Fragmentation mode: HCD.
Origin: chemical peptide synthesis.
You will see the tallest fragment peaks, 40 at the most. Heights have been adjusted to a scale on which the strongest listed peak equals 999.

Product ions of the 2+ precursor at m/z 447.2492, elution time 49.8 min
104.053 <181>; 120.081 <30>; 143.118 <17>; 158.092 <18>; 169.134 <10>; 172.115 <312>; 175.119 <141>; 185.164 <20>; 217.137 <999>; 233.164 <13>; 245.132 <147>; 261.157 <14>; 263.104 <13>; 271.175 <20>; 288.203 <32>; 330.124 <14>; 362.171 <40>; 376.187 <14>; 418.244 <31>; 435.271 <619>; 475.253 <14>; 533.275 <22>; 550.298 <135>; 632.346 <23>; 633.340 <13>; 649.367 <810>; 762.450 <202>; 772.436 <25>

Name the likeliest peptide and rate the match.
MIVDFLR
Conf.: high

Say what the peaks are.
Imm-M = 104.053; Imm-F = 120.081; y1-NH3 = 158.092; y1 = 175.119; a2 = 217.137; FL-CO internal = 233.164; b2 = 245.132; FL internal = 261.157; DF internal = 263.104; y2-NH3 = 271.175; y2 = 288.203; VDF internal = 362.171; DFL internal = 376.187; y3-NH3 = 418.244; y3 = 435.271; IVDF internal = 475.253; y4-NH3 = 533.275; y4 = 550.298; y5-NH3 = 632.346; y5 = 649.367; y6 = 762.450

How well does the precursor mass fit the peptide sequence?
Calc. m/z 447.2493, error -0.2 ppm.

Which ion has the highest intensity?
m/z 217.137 corresponds to a2, i.e. the first 2 residues (MI), charge 1+, minus CO.